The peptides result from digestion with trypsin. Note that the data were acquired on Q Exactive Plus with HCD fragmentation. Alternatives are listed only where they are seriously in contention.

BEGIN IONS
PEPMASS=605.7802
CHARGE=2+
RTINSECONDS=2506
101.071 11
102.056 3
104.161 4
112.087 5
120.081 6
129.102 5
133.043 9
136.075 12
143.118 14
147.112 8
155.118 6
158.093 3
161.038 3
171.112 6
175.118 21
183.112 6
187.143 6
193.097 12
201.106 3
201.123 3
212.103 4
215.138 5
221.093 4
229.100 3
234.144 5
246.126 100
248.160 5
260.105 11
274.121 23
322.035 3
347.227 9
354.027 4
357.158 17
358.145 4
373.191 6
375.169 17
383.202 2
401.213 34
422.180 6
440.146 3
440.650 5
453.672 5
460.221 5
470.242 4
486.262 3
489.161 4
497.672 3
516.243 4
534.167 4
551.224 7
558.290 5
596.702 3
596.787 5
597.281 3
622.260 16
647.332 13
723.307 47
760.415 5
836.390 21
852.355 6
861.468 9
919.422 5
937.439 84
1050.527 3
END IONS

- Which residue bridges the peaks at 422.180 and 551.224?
  A gap of 129.044 fits glutamate (E), residue mass 129.043.

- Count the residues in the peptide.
  10 residues in total.

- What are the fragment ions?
  y1 175.118 | y3 422.180 | y4 551.224 | y5 622.260 | y6 723.307 | y7 836.390 | y8 937.439 | y9 1050.527 | b2 274.121 | b3 375.169 | y1-17 158.093 | y8-18 919.422 | y8-18^2 460.221 | b3-18 357.158 | b4-18 470.242 | a1 133.043 | a2 246.126 | internal-IT-28 187.143 | internal-IT 215.138 | immonium E 102.056 | immonium R-17 112.087

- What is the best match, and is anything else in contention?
  C[Carbamidomethyl]ITLTAEC[Carbamidomethyl]SR
ID confidence: 0.99

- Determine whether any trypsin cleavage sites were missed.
  Zero.

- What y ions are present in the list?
  y1, y3, y4, y5, y6, y7, y8 and y9.

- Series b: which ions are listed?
  b2 and b3.